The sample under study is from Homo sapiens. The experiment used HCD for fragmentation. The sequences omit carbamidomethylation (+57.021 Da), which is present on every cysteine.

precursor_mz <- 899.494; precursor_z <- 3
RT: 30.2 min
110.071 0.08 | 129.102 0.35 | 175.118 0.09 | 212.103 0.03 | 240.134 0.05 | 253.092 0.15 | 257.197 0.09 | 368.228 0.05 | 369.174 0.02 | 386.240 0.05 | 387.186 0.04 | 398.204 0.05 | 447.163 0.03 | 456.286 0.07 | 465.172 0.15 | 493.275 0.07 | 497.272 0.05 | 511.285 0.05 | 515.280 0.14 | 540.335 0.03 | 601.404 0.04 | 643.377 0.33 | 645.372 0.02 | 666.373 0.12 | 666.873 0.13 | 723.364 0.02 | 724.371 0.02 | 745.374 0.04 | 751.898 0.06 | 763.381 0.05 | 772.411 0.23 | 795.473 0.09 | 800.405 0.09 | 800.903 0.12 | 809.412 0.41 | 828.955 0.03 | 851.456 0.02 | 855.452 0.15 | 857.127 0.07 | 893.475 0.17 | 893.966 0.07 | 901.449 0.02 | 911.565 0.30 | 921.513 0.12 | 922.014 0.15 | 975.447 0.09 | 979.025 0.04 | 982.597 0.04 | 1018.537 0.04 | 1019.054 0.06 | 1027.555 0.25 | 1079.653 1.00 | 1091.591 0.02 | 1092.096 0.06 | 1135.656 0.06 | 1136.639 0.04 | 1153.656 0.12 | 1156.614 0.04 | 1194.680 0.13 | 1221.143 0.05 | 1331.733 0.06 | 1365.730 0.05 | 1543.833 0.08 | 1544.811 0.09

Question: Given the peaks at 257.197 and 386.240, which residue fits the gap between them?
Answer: Delta = 129.043; match: glutamate (E) (residue mass 129.043).

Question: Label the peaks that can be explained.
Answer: 1079.653 y10+; 809.412 b14++; 129.102 b2++; 643.377 b5+; 911.565 y8+; 1027.555 y19++; 772.411 y14++; 465.172 internal-PDHD; 253.092 internal-DH; 922.014 y17++ M+1; 855.452 b7+; 515.280 b4+; 666.873 y12++ M+1; 1194.680 y11+; 1153.656 b10+; 921.513 y17++; 666.373 y12++; 800.903 b14-NH3++; 257.197 b2+; 175.118 y1+; 800.405 b14-H2O++; 1543.833 y14+; 110.071 imm(H); 456.286 y8++; 1135.656 b10-H2O+; 751.898 b13++; 1331.733 y12+; 386.240 b3+; 1365.730 b12+; 398.204 internal-KPN[Deamidated]G; 511.285 internal-PN[Deamidated]GKI; 368.228 b3-H2O+; 497.272 b4-H2O+; 982.597 y9+; 601.404 y5+; 979.025 y18++; 1018.537 y19-H2O++; 387.186 internal-KEE; 1136.639 b10-NH3+; 540.335 y10++; 828.955 y15++; 212.103 internal-PN; 1091.591 y20++; 369.174 internal-KEE-H2O

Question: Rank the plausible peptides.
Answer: KKEEKPN[Deamidated]GKIPDHDPAPNVTVLLR [high]

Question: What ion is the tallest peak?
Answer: Ion y10+ is the peak at m/z 1079.653: the last 10 residues (PAPNVTVLLR), charge 1+.

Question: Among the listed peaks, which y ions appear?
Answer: y1, y5, y8, y9, y10, y11, y12, y14, y15, y17, y18, y19 and y20.